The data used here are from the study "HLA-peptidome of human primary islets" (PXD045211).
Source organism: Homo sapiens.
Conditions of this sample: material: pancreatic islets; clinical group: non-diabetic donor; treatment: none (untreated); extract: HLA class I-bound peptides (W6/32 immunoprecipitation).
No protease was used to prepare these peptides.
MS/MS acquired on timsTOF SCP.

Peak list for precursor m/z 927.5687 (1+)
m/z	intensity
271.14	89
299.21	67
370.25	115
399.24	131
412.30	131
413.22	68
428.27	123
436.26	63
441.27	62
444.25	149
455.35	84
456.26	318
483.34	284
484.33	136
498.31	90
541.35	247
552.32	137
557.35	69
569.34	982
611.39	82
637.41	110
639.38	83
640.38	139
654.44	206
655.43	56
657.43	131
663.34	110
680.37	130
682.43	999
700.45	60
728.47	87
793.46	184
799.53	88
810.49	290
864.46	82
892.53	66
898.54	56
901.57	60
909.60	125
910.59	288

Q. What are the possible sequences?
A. AQAKGLIQV (very high)

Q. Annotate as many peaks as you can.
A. 271.14 (b3), 299.21 (internal-KGL), 370.25 (internal-AKGL), 399.24 (b4), 428.27 (a5), 456.26 (b5), 541.35 (a6), 552.32 (b6-NH3), 569.34 (b6), 654.44 (a7), 655.43 (a7 isotope), 657.43 (y6), 682.43 (b7), 728.47 (y7), 793.46 (b8-NH3), 810.49 (b8)